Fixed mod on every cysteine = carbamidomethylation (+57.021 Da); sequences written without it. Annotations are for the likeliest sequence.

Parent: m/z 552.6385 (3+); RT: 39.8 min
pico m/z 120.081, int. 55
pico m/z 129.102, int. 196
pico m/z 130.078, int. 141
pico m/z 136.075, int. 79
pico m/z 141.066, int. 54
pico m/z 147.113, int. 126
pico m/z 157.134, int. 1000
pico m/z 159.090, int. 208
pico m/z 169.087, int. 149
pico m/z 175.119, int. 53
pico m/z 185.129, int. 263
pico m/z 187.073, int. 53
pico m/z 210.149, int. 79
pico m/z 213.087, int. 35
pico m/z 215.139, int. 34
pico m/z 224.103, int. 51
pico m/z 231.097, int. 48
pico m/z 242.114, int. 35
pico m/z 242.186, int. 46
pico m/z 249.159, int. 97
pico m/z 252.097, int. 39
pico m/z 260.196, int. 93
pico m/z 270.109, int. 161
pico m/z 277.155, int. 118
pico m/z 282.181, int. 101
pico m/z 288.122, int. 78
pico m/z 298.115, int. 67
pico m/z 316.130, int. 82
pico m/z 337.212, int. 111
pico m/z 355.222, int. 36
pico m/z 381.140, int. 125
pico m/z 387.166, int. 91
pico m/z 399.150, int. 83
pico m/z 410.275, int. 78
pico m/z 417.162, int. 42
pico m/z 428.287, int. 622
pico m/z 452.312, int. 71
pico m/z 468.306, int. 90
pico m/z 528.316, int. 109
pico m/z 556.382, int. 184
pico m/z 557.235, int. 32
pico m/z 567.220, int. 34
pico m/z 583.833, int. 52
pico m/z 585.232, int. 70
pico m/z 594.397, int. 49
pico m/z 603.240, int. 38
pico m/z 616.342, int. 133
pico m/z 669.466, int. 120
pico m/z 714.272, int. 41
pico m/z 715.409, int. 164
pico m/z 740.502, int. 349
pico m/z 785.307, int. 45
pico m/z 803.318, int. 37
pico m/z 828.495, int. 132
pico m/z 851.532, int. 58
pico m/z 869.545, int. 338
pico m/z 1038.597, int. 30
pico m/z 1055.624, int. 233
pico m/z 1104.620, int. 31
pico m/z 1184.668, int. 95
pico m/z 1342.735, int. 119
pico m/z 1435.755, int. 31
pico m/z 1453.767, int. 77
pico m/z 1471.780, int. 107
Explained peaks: y1 = 147.113; y2 = 260.196; y4 = 428.287; y5 = 556.382; y6 = 669.466; y7 = 740.502; y8 = 869.545; y9 = 1055.624; y9++ = 528.316; y10 = 1184.668; y12 = 1342.735; y13 = 1471.780; b2 = 185.129; y1-H2O = 129.102; y2-H2O = 242.186; y4-H2O = 410.275; y8-H2O = 851.532; y9-NH3 = 1038.597; y10-H2O++ = 583.833; y13-H2O = 1453.767; a2 = 157.134; internal EG = 187.073; internal TE-H2O = 213.087; internal TE = 231.097; internal PAL = 282.181; internal EW = 316.130; internal WEA = 387.166; internal EGTE = 417.162; imm. W = 159.090
Assignment: AIEGTEWEALKPALK
Chance of being right: 0.99
Modifications: none
Calculated mass: 1654.8930 Da
Precursor error: +0.4 ppm
Explained intensity: 65%
Cleavages seen: 11 of 14
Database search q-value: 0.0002
Observed mass: 1654.894 Da

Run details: Conditions of this sample: organism: Physcomitrella patens. Proteins were digested with trypsin. Mass spectrometer used: Q Exactive.